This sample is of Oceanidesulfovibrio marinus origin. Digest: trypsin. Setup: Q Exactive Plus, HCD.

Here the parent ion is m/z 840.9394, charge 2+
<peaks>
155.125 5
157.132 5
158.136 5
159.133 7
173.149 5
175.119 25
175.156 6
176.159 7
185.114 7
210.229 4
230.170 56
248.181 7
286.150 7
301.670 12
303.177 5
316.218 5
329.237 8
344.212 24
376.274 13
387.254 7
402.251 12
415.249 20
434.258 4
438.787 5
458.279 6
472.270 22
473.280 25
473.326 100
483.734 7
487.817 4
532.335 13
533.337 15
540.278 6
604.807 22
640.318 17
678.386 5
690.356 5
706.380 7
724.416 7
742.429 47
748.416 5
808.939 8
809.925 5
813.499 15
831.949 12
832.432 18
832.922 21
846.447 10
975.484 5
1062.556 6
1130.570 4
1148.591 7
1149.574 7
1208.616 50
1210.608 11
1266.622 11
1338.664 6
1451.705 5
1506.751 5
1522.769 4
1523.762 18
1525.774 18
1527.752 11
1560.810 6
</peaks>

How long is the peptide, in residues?
Residues: 13.

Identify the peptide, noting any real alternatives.
(tmt)-NAGPHEMLEAVQR, near certain

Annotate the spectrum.
whole tag = 230.170; y4 = 473.280; y1 = 175.119; b1 = 344.212; b3 = 472.270; b2 = 415.249; b10^2 = 640.318; y11 = 1266.622; y7 = 846.447; y2-NH3 = 286.150; b7^2 = 483.734; b5 = 706.380; a2 = 387.254; b8^2 = 540.278; a1 = 316.218; y2 = 303.177; y8 = 975.484; a5 = 678.386; b12 = 1506.751

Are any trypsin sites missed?
No, none.